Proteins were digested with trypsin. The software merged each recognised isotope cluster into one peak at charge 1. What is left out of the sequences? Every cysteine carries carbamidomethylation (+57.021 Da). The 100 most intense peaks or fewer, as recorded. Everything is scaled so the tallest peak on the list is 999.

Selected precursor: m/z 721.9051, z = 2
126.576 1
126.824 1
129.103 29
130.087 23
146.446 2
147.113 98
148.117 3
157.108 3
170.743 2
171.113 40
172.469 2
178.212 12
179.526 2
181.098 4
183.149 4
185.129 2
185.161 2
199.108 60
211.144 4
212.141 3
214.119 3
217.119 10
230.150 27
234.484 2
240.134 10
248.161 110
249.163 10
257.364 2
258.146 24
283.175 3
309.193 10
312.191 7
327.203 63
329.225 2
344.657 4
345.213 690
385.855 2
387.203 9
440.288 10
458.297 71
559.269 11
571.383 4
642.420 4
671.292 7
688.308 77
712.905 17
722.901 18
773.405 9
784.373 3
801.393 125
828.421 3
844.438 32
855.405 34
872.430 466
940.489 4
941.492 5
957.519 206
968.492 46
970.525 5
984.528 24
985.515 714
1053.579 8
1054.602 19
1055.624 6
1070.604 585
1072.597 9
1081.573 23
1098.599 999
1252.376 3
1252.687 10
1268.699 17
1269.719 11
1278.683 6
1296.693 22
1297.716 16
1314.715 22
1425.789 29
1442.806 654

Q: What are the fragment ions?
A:
y1	147.113
y2	248.161
y3	345.213
y4	458.297
y5	571.383
y6	642.420
b4	559.269
b5	688.308
b6	801.393
b7	872.430
b8	985.515
b9	1098.599
b11	1296.693
y1-H2O	129.103
y1-NH3	130.087
y2-H2O	230.150
y3-H2O	327.203
y4-H2O	440.288
y11-H2O	1268.699
b6-NH3	784.373
b7-NH3	855.405
b8-NH3	968.492
b9-NH3	1081.573
b11-H2O	1278.683
a7	844.438
a8	957.519
a9	1070.604
prec-H2O++	712.905
prec	1442.806
int PT-CO	171.113
int PT-H2O	181.098
int IP-CO	183.149
int IA	185.129
int PT	199.108
int IP	211.144
int IPT	312.191
y1 isotope	148.117
y2 isotope	249.163

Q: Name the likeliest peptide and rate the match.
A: RICEEIAIIPTK
Match confidence: secure, 99%